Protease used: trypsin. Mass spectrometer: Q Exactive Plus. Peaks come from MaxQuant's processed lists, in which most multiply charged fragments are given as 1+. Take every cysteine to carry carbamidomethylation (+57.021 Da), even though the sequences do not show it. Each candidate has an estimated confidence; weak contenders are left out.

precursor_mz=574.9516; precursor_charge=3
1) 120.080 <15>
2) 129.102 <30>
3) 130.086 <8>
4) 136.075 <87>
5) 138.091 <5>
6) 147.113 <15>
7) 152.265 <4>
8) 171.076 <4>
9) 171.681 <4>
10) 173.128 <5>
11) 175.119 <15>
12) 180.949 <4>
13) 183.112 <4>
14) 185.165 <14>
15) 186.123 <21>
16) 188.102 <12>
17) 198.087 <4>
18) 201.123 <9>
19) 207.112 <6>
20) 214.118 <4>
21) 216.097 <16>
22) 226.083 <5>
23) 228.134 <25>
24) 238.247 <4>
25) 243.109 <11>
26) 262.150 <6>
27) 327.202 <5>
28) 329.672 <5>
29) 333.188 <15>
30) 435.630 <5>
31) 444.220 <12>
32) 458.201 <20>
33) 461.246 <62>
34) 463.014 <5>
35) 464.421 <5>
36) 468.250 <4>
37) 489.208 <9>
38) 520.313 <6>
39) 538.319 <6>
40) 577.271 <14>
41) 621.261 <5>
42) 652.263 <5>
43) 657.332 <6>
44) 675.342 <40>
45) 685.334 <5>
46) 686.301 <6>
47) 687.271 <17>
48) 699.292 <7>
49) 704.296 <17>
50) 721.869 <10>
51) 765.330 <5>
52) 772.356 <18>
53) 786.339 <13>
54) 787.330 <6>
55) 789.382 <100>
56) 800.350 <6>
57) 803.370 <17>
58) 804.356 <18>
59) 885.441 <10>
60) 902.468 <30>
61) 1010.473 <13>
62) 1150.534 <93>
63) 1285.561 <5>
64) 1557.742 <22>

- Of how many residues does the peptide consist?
  Peptide length = 15 residues.

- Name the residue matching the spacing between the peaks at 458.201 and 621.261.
  The interval measures 163.060 and matches tyrosine (Y), residue mass 163.063.

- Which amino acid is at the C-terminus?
  Arginine (R)

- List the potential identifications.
  NTNQYTVLNVDQASR
Certainty: 99%
Other candidates: -

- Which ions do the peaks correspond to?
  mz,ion
789.382,y7
136.075,Imm-Y
461.246,y4
675.342,y6
902.468,y8
228.134,internal-LN
186.123,internal-NV-28
458.201,b4
772.356,y7-17
804.356,b7-17
704.296,b6-18
803.370,b7-18
216.097,b2
333.188,y3
175.119,y1
188.102,a2
444.220,y4-17
243.109,internal-NQ
885.441,y8-17
201.123,internal-TV
657.332,y6-18
262.150,y2
327.202,internal-VLN
621.261,b5
173.128,internal-TV-28
198.087,b2-18
183.112,internal-TV-18
214.118,internal-NV

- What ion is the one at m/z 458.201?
  The ion observed at m/z 458.201 is b4. It represents the first 4 residues (NTNQ), charge 1+.